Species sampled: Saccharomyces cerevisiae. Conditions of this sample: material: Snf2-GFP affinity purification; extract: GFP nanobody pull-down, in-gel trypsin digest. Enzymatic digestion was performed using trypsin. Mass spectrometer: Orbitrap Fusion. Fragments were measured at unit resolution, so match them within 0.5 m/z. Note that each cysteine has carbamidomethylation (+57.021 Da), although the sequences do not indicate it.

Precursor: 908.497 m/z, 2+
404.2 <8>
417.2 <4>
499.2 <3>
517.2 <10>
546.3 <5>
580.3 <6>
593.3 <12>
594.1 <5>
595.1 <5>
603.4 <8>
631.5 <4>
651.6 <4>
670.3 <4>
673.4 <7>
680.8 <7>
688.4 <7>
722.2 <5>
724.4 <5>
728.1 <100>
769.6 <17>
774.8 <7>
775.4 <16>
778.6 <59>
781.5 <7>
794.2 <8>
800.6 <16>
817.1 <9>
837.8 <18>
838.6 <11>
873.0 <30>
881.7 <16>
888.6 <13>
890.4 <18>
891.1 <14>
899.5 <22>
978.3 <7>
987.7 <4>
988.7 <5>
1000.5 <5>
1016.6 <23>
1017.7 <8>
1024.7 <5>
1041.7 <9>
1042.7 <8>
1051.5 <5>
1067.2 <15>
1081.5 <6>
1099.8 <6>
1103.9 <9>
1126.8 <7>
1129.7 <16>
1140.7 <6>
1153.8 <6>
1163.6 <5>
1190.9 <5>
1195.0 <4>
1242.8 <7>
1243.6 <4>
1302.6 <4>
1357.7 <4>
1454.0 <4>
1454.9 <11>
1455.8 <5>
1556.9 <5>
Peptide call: IFTPN(+0.98)LLQISAAELER (98%)
Formula: C82H134N20O26
Monoisotopic mass: 1814.9778 Da
Matched intensity: 48%
Bond coverage: 9 of 15
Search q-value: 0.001
Order not shown by the fragments: I1-F2, N5-L6, A11-E13, L14-R16
Peak identities:
417.2,y3
688.4,y6
775.4,y7
888.6,y8
1016.6,y9
1129.7,y10
1357.7,y12
1454.9,y13
728.1,y13(2+)
778.6,y14(2+)
800.6,b7
1041.7,b9
769.6,y14-H2O(2+)
1024.7,b9-NH3
899.5,prec-H2O(2+)
1017.7,y9 isotope
1455.8,y13 isotope